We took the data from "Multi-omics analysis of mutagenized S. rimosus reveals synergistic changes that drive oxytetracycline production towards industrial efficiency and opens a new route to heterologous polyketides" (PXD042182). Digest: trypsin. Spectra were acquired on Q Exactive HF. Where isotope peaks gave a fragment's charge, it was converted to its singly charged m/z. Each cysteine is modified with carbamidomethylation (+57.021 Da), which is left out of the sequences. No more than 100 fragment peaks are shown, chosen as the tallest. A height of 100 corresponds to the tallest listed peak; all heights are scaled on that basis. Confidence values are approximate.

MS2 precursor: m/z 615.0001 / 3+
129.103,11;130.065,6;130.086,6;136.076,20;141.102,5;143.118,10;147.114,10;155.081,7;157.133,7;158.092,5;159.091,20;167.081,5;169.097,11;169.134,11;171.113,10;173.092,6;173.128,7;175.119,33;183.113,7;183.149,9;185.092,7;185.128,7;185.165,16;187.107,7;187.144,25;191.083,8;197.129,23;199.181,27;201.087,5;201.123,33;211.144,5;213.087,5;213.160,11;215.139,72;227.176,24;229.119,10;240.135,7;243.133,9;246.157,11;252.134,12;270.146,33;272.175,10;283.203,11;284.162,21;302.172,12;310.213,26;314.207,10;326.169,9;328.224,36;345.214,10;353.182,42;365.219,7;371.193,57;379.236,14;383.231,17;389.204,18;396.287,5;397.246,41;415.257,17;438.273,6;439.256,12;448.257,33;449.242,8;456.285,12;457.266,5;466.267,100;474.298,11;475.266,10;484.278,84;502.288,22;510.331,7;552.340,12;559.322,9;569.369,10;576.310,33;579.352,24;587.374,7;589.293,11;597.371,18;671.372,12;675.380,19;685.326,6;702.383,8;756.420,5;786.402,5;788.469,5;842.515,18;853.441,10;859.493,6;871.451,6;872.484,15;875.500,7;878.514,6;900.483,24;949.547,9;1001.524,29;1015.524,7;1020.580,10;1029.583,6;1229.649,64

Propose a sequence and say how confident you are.
LTHWFSVPSLVTTAQR [99%]

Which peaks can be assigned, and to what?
{"b2": 215.139, "y1": 175.119, "y5": 576.310, "a2": 187.144, "b2-H2O": 197.129, "Imm-W": 159.091, "y6": 675.380, "b7-H2O": 853.441, "y4": 475.266, "y8": 875.500, "b7": 871.451, "y1-NH3": 158.092, "y7": 788.469}